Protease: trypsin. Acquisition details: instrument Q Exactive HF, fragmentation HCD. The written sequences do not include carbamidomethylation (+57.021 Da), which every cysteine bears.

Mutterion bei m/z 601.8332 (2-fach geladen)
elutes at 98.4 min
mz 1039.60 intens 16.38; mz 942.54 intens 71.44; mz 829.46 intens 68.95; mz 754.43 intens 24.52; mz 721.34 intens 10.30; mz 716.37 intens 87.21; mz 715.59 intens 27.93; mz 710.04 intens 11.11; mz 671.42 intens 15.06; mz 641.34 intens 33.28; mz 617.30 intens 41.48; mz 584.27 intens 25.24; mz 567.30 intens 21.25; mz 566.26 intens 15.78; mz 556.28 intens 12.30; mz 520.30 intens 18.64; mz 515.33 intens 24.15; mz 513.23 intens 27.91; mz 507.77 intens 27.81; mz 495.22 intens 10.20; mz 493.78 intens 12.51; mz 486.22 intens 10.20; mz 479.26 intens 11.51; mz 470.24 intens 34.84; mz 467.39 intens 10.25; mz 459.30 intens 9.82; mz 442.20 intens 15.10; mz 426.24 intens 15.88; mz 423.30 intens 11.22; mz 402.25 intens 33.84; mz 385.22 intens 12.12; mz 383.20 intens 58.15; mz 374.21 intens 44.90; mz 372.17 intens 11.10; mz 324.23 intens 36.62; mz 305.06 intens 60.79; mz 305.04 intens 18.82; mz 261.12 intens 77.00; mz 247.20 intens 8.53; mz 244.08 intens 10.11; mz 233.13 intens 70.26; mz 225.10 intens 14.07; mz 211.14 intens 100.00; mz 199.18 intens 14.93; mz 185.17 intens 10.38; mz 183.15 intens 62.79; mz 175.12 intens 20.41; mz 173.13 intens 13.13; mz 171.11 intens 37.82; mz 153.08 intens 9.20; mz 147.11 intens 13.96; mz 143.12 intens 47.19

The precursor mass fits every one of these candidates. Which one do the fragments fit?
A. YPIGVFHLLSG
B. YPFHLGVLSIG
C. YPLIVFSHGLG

Option C. Matching b and y ions: 6 for A, 5 for B and 12 for C.

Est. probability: 0.99
Fragment ions: 211.14 -> internal PL, 716.37 -> y7, 261.12 -> b2, 942.54 -> y9, 233.13 -> a2, 829.46 -> y8, 183.15 -> internal PL-28, 383.20 -> y4, 374.21 -> b3, 617.30 -> y6, 171.11 -> y2-18, 324.23 -> internal PLI, 470.24 -> y5, 507.77 -> b9^2+, 520.30 -> y10^2+, 1039.60 -> y10, 225.10 -> internal SH, 479.26 -> b8^2+, 423.30 -> internal PLIV, 372.17 -> internal FSH